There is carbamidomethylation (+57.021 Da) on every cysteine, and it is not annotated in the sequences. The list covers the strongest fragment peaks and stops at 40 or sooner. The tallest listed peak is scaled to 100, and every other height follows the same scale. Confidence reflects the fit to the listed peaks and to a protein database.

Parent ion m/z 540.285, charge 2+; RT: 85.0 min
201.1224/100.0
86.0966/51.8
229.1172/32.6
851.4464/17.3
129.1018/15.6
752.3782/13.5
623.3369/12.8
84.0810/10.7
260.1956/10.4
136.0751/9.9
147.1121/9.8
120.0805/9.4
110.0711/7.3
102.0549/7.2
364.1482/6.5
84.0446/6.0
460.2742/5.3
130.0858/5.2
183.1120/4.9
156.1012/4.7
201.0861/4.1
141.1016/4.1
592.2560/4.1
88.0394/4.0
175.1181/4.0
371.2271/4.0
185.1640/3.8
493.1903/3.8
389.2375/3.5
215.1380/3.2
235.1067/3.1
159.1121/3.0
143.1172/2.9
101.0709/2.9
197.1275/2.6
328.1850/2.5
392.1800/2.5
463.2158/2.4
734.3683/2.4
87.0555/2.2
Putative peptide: DIVEYAELK
ID confidence: 0.99
Other contenders: none close
Bond coverage: 7 of 8
Organism: Sparus aurata
Order not fixed by the main ion series: D1-I2
Matched peaks:
mz,ion
84.04,E-H2O immonium
84.08,K-NH3 immonium
86.10,L/I immonium
88.04,a_1
102.05,E immonium
129.10,y_1-H2O
130.09,y_1-NH3
136.08,Y immonium
147.11,y_1
201.09,int AE
201.12,a_2
229.12,b_2
235.11,int YA
260.20,y_2
328.19,b_3
364.15,int EYA
371.23,y_3-H2O
389.24,y_3
392.18,int VEY
460.27,y_4
463.22,int VEYA
493.19,int EYAE
623.34,y_5
734.37,y_6-H2O
752.38,y_6
851.45,y_7

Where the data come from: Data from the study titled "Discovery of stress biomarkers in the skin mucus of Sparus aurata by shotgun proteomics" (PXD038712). Organism(s): Sparus aurata. Experimental condition: material: skin mucus; treatment: hypoxia. The digest was prepared with trypsin. Mass spectrometer: Q Exactive.